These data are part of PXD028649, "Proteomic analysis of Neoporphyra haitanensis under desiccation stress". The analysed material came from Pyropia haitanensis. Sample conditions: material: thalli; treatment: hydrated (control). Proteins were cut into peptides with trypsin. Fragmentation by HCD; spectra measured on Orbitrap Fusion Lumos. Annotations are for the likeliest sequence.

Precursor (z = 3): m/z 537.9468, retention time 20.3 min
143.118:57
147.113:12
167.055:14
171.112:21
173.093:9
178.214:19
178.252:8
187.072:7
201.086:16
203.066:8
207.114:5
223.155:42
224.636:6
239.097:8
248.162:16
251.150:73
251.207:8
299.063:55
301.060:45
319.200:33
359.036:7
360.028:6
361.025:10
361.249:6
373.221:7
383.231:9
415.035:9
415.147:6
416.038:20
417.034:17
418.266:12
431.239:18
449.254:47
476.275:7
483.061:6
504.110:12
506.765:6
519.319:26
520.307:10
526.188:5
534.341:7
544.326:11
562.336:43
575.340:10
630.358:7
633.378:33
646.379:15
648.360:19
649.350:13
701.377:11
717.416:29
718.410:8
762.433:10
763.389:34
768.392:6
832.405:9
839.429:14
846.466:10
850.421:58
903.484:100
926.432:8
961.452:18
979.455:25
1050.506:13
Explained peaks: 147.113 = y1 | 173.093 = int(AT) | 203.066 = int(SD) | 223.155 = a2 | 248.162 = y2 | 251.150 = b2 | 319.200 = y3 | 383.231 = int(PTIA) | 418.266 = y4 | 431.239 = b4-H2O | 449.254 = b4 | 519.319 = y5 | 534.341 = a5 | 544.326 = b5-H2O | 562.336 = b5 | 630.358 = y6-H2O | 633.378 = b6 | 648.360 = y6 | 762.433 = b7 | 763.389 = y7 | 832.405 = y8-H2O | 850.421 = y8 | 961.452 = y9-H2O | 979.455 = y9 | 1050.506 = y10
Best match: HIPTIAESDETVATK (very high, 99%)
Modified residues: none
Chemical formula: C69H114N18O26
Error: +2.1 ppm
Matched intensity: 49%
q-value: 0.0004
From protein: Uncharacterized protein (I4F81_007602, A0ACC3C4H2)
Probably co-isolated: AVGEAAVDTLK, charge 2, m/z 537.30; its peaks: 171.112 = b2 | 361.249 = y3 | 476.275 = y4 | 575.340 = y5 | 646.379 = y6 | 717.416 = y7 | 846.466 = y8 | 903.484 = y9